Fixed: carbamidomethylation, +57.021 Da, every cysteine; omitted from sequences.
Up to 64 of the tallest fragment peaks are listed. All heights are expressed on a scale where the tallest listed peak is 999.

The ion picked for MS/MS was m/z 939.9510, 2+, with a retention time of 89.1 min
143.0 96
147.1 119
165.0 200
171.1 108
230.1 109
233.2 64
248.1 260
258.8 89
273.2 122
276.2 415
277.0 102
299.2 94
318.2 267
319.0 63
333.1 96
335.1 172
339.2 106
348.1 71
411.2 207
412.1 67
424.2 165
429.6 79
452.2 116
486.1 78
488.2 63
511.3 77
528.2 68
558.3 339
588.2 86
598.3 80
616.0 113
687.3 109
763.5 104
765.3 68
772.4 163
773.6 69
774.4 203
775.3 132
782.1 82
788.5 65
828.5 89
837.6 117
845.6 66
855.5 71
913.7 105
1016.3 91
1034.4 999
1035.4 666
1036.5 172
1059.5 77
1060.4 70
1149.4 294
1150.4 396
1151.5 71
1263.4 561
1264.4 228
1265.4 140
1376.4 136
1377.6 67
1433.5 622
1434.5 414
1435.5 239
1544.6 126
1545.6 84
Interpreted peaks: 1034.4 = y_8, 1035.4 = y_8 isotope, 1433.5 = y_12, 1263.4 = y_10, 1434.5 = y_12 isotope, 558.3 = y_4, 1149.4 = y_9, 318.2 = b_3, 248.1 = y_2, 1264.4 = y_10 isotope, 411.2 = y_3, 774.4 = y_6, 772.4 = y_13-H2O 2+, 1376.4 = y_11, 775.3 = y_6 isotope, 1544.6 = y_13-NH3, 147.1 = y_1, 687.3 = y_5, 230.1 = y_2-H2O, 171.1 = b_2, 143.0 = a_2, 1016.3 = y_8-H2O, 588.2 = a_6, 1545.6 = y_13-NH3 isotope, 598.3 = b_6-H2O, 486.1 = b_5-NH3, 1377.6 = y_11 isotope, 412.1 = y_3 isotope, 845.6 = b_8
Potential peptides: {"GLFQGLNDPYSEFYTK": "99%"}
Modified residues: none | Formula: C88H123N19O27 | Calculated monoisotopic mass: 1877.8836 Da | Matched intensity: 62% | Bonds covered: 13 of 15 | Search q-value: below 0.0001 | Protein match: Peptidase, S41 family (HMPREF0389_00522, D6GSG4) | Species: Filifactor alocis | Precursor neutral mass: 1877.887 Da | Order not fixed by the main ion series: G1-L2, P9-Y10

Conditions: Taxon: Filifactor alocis. Experimental condition: material: cells; medium: fastidious anaerobe agar; time: 3 days; extract: tryptic digest (PreOmics iST). For digestion, trypsin was used. Peptides were fragmented with HCD and the spectra were recorded on Orbitrap Fusion. MS2 resolution: low (0.5 m/z tolerance).